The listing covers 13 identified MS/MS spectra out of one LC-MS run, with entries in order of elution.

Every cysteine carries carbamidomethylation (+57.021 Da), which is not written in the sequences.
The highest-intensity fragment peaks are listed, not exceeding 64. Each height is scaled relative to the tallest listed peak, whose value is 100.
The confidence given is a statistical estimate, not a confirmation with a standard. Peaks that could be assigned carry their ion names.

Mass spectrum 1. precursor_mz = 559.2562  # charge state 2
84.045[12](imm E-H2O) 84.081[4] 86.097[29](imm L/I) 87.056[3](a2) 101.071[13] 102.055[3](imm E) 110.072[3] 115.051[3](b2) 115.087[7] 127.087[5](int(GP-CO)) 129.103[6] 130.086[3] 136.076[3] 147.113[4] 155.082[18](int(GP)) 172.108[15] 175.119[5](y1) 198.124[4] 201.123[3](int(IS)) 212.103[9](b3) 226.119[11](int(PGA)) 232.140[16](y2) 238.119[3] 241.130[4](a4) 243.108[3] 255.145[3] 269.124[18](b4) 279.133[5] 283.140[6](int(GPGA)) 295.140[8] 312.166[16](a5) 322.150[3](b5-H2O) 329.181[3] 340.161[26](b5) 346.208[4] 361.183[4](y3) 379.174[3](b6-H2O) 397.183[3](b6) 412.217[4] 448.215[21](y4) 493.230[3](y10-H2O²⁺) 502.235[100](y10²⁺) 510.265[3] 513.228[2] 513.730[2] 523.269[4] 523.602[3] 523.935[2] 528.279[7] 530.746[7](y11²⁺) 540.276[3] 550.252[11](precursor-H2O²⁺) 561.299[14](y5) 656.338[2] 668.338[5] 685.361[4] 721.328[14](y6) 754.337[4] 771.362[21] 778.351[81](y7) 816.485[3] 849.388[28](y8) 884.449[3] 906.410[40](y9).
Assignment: GGPGAGCISEGR [99%]
Calculated monoisotopic mass: 1116.4982 Da | Order taken from the database: none

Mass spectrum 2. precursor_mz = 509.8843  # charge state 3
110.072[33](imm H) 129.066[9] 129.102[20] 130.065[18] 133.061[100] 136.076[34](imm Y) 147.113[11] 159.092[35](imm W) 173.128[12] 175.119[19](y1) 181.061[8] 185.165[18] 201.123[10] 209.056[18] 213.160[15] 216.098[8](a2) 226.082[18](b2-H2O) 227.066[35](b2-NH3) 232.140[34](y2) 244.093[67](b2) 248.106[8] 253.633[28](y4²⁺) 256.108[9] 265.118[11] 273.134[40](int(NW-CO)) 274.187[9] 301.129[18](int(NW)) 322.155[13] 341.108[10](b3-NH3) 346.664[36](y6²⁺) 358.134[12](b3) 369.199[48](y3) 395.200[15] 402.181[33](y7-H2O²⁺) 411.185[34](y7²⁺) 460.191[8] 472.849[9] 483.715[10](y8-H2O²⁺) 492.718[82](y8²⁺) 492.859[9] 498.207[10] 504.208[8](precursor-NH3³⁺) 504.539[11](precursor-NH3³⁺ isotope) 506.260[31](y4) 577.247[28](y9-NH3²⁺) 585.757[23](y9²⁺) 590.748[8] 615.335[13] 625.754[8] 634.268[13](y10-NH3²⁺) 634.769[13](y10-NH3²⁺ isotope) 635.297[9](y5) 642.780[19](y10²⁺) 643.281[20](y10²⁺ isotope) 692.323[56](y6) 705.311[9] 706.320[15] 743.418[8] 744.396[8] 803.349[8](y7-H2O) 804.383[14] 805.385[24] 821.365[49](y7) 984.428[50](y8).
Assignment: DQNWYEGEHHGR [99%]
Calculated monoisotopic mass: 1526.6287 Da | Order taken from the database: D1-Q2

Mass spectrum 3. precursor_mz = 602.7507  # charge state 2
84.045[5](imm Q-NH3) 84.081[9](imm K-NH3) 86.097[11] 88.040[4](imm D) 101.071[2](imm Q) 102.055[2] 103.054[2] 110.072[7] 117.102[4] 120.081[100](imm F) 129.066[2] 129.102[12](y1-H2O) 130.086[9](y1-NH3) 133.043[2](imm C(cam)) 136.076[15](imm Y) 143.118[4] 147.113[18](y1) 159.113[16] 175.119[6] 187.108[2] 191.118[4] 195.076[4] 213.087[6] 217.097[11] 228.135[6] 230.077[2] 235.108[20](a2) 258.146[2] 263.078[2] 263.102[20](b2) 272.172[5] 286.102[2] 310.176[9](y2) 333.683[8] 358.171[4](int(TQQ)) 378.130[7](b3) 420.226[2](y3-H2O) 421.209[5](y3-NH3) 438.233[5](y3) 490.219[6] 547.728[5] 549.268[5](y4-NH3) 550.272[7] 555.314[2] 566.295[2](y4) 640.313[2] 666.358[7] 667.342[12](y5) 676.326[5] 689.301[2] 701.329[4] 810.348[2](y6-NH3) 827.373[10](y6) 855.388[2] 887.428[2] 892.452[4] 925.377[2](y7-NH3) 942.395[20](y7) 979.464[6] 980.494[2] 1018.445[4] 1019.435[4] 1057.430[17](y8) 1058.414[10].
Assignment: FDDCTQQYK [99%]
Calculated monoisotopic mass: 1203.4866 Da | Order taken from the database: none

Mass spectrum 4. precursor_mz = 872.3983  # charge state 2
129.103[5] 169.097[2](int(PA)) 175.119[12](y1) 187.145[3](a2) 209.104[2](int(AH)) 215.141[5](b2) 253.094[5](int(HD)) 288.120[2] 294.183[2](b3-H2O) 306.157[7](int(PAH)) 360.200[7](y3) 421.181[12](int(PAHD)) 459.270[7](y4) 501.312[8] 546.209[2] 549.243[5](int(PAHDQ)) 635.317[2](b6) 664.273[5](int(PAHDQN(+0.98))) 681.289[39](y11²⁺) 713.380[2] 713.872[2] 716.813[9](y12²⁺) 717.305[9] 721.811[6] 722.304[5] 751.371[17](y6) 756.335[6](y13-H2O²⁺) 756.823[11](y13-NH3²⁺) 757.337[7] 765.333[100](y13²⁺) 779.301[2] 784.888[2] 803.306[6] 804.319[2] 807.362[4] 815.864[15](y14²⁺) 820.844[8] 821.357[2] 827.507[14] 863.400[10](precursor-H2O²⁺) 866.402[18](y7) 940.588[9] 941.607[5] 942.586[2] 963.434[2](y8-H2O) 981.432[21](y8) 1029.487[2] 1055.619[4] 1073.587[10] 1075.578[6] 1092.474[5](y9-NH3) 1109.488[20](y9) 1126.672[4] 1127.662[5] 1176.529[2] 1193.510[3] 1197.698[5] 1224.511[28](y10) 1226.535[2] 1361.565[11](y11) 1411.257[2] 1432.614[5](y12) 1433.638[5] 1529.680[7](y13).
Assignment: ITPAHDQN(+0.98)DYEVGQR [98%]
Calculated monoisotopic mass: 1742.7860 Da | Order taken from the database: Y10-E11, G13-Q14

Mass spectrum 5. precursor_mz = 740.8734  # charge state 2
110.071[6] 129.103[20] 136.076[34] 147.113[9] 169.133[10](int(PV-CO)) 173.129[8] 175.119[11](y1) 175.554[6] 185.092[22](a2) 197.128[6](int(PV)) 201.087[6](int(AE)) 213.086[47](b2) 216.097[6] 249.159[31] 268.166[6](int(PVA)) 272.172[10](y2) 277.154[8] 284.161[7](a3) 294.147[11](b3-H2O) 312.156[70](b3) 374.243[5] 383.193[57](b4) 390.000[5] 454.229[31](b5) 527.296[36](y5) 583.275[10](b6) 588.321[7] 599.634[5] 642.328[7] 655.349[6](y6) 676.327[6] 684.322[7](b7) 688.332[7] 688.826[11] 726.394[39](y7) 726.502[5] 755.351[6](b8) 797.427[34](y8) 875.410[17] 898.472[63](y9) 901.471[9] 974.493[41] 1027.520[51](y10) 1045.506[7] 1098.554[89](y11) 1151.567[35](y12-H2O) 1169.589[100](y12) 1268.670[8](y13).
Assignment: DPVAAETAAQGPTPR [99%]
Calculated monoisotopic mass: 1479.7318 Da | Order taken from the database: D1-P2, G11-T13

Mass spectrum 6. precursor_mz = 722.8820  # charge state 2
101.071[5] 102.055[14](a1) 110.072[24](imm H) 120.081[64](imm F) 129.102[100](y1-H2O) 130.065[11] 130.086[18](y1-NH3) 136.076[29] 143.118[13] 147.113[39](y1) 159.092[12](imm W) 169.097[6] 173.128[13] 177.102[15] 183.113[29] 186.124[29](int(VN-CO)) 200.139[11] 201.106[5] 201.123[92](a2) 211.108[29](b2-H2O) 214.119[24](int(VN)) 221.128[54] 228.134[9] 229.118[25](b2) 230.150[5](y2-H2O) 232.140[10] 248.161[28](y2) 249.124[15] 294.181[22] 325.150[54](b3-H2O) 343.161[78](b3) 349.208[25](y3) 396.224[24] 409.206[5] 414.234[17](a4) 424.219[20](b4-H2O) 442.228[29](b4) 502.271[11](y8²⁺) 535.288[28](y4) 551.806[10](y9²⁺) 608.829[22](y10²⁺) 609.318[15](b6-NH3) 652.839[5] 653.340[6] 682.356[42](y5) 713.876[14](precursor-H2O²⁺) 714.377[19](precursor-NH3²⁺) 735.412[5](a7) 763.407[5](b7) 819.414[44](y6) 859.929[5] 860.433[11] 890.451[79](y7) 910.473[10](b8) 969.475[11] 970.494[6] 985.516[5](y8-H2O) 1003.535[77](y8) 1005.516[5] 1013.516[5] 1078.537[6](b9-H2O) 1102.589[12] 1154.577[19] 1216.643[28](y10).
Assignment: EVNVLAHFWTTK [99%]
Calculated monoisotopic mass: 1443.7510 Da | Order taken from the database: E1-V2

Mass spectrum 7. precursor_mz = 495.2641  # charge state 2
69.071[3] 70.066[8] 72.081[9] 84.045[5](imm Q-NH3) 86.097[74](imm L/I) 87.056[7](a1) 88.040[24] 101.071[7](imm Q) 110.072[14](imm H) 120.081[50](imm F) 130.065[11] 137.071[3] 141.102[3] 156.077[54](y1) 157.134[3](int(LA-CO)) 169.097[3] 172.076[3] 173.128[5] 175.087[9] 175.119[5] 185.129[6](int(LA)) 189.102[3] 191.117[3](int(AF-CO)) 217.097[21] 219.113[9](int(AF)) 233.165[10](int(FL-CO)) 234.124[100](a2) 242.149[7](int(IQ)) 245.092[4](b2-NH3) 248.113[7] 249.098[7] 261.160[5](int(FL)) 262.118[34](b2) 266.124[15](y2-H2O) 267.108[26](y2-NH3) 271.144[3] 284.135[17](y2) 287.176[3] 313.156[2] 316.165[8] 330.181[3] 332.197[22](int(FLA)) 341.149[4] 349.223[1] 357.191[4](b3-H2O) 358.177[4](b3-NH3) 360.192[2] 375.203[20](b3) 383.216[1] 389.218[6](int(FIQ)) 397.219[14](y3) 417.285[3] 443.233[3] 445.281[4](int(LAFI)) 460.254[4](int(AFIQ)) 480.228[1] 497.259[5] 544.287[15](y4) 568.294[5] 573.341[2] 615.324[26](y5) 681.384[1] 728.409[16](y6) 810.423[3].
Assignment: NFLAFIQH [99%]
Calculated monoisotopic mass: 988.5131 Da | Order taken from the database: N1-F2

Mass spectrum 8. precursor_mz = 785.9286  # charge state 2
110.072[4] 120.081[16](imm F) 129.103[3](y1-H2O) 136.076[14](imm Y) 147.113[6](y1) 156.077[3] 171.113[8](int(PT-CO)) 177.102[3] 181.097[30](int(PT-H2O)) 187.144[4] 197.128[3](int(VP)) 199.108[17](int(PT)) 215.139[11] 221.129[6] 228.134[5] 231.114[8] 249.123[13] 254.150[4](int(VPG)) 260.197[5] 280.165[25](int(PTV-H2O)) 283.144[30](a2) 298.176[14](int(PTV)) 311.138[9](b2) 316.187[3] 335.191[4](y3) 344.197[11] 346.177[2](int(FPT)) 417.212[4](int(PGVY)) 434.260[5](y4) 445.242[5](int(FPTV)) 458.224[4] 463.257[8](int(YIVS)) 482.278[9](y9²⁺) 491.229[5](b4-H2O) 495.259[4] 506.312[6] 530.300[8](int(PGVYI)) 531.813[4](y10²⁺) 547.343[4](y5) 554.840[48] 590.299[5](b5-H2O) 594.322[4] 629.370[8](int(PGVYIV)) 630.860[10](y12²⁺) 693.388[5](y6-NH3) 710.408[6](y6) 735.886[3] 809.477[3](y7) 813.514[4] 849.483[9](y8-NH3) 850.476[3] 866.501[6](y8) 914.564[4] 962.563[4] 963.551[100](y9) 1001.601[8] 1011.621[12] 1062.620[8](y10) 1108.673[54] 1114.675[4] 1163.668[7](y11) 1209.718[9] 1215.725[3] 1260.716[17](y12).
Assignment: YFPTVPGVYIVSTK [99%]
Calculated monoisotopic mass: 1569.8443 Da | Order taken from the database: Y1-F2, S12-T13

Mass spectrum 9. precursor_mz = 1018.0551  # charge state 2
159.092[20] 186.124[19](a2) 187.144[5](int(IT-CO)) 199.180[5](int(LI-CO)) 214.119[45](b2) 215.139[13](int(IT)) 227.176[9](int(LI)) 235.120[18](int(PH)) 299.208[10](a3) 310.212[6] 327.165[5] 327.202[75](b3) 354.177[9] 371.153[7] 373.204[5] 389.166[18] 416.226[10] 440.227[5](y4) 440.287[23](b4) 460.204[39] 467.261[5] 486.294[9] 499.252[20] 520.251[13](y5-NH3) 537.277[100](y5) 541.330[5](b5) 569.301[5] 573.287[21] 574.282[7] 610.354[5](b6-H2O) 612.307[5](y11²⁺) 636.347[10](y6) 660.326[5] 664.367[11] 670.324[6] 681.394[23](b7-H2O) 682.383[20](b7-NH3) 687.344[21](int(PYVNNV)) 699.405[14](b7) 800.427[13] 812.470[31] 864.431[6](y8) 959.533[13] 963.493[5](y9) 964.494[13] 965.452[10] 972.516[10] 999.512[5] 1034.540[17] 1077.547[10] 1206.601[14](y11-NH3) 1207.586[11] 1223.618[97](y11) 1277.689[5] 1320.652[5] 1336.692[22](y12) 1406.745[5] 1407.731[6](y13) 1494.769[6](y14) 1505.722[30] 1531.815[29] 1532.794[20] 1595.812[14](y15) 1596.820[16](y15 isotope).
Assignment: NVLITSALPYVNNVPHLGN [99%]
Calculated monoisotopic mass: 2034.0898 Da | Order taken from the database: N1-V2, P9-Y10, H16-N19

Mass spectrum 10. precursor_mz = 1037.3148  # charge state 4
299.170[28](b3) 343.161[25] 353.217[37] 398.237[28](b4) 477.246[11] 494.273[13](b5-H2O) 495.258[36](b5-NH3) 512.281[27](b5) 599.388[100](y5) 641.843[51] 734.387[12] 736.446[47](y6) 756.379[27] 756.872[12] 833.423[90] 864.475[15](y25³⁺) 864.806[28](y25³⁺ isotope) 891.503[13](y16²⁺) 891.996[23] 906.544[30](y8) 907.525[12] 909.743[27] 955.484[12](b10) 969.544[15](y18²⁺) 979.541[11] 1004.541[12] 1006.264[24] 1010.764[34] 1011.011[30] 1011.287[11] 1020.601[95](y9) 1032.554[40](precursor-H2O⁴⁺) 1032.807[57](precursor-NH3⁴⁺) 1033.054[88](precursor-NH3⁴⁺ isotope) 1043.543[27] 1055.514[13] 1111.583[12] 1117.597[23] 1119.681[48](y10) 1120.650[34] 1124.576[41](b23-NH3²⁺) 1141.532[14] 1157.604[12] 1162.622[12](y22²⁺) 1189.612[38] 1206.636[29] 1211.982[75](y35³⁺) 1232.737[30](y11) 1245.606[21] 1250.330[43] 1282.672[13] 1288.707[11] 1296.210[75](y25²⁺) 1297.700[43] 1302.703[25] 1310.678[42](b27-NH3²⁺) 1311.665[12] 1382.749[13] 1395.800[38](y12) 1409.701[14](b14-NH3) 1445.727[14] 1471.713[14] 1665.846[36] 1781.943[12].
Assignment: QLGVNPSTTGTQELKPGLEGSLGVGDTLYLVNGLHPLTLR as its M+1 isotope [90%]
Calculated monoisotopic mass: 4144.2168 Da | Order taken from the database: Q1-G3, P6-G10, T11-K15, P16-L18, E19-L22, G23-V24, G25-L28, G33-L34, P36-R40

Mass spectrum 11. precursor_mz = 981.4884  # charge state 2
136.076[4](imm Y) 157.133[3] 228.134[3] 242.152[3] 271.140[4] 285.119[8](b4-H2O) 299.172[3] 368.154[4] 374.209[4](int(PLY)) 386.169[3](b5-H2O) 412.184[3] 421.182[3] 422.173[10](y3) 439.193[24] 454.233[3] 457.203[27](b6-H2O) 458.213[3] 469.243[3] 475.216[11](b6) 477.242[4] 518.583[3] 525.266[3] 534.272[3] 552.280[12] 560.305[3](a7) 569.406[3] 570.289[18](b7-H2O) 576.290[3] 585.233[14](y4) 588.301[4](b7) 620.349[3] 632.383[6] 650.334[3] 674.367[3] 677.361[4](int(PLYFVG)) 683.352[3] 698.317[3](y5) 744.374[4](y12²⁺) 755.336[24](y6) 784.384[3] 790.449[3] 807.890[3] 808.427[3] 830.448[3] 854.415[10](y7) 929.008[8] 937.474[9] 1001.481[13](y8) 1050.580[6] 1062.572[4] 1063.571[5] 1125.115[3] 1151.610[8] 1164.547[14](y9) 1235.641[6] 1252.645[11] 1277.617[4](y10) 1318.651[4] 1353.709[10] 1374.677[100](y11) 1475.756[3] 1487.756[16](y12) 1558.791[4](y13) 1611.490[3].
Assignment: SGGTTALPLYFVGLYCDK [99%]
Calculated monoisotopic mass: 1960.9605 Da | Order taken from the database: S1-T5, C16-K18

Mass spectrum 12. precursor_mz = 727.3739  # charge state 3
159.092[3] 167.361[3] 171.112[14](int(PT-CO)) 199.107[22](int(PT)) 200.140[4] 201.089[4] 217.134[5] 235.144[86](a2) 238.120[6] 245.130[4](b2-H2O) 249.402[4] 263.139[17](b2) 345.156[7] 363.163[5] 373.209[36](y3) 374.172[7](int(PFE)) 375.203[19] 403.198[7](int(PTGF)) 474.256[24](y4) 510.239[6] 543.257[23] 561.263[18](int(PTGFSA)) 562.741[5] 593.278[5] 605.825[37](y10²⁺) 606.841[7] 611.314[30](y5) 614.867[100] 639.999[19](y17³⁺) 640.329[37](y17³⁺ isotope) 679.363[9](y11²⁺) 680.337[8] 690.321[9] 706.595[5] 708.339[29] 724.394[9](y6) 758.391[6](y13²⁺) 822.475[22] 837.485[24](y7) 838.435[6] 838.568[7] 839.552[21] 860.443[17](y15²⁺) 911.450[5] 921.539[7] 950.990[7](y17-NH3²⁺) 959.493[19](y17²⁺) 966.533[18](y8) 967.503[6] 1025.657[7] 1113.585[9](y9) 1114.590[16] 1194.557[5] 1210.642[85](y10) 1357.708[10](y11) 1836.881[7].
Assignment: YVPTGFSAFPFELLHTPEK [99%]
Calculated monoisotopic mass: 2179.0990 Da | Order taken from the database: Y1-V2, P3-T4, G5-F6, S7-A8, P17-K19

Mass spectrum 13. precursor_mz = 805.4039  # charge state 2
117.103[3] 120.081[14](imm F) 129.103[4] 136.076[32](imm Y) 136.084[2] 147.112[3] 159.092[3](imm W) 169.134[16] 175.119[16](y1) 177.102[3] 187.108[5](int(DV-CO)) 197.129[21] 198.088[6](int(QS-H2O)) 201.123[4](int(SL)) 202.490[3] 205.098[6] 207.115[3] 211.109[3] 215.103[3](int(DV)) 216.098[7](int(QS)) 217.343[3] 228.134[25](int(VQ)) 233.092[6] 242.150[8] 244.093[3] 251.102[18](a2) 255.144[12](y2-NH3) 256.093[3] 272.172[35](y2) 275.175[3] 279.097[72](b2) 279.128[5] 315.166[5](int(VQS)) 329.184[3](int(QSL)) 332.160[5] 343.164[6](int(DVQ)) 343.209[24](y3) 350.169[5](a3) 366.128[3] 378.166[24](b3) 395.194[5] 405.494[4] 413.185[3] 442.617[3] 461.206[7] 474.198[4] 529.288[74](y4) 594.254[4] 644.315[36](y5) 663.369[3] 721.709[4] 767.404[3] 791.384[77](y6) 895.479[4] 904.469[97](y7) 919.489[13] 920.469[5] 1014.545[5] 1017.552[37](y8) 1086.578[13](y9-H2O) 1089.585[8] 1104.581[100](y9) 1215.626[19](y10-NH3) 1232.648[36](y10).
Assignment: YDVQSLLFDWAPR [99%]
Calculated monoisotopic mass: 1608.7936 Da | Order taken from the database: Y1-D2

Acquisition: The sample is from Homo sapiens. Sample details: run type: fraction series; strain: Hep3B; material: cells; health: hepatocellular carcinoma; method: Q Exactive, data-dependent LC-MS/MS; fraction: fraction 17. The fragmentation method was HCD.